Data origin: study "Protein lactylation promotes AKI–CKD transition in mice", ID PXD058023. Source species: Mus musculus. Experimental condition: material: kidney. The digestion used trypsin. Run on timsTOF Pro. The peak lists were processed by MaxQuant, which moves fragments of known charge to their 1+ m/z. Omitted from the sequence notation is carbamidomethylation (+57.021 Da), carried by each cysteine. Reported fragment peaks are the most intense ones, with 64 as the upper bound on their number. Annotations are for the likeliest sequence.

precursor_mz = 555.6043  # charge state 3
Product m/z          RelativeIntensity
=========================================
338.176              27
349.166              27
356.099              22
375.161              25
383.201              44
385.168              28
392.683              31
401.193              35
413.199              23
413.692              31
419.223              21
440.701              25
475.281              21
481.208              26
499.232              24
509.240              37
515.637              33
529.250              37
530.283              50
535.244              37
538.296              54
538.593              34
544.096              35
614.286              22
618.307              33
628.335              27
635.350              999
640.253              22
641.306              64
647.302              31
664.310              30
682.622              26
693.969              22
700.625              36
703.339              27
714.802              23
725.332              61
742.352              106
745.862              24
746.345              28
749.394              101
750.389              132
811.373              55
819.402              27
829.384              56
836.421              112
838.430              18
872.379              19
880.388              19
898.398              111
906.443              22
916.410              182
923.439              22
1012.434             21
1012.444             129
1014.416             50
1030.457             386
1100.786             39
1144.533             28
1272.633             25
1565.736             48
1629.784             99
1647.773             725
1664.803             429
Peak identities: y2 = 338.176, y3 = 538.296, y4 = 635.350, y5 = 749.394, y6 = 836.421, b5 = 641.306, b6 = 742.352, b7 = 829.384, b8 = 916.410, b9 = 1030.457, b11++ = 664.310, b12++ = 745.862, y6-NH3 = 819.402, y7-NH3 = 906.443, b6-NH3 = 725.332, b7-H2O = 811.373, b8-H2O = 898.398, b9-H2O = 1012.444, precursor = 1664.803
Likeliest peptide: FIHDQTSSNPK[Lactyl]YR (75%)
Measured neutral mass: 1663.791 Da